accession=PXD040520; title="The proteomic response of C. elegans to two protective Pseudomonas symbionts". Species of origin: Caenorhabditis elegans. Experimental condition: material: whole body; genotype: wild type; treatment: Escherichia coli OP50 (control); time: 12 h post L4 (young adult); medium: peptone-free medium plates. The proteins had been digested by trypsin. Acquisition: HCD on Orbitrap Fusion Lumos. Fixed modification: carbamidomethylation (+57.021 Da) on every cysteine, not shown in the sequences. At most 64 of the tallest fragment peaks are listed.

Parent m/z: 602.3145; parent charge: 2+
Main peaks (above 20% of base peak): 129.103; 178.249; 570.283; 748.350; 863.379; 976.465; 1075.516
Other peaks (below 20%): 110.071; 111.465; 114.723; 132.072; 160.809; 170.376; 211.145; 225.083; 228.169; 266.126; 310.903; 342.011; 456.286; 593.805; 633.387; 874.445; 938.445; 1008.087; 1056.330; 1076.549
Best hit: KVLDSPNDTSK [fairly confident, 90%]
Mods: none | Formula: C50H86N14O20 | Precursor error: +0.1 ppm | Cleavages seen: 4 of 10 | Precursor neutral mass: 1202.614 Da | Order taken from the database: S5-K11
Annotation: 129.103 [y1-H2O] | 211.145 [b2-NH3] | 228.169 [b2] | 456.286 [b4] | 593.805 [precursor-NH3^2] | 748.350 [y7] | 863.379 [y8] | 976.465 [y9] | 1075.516 [y10]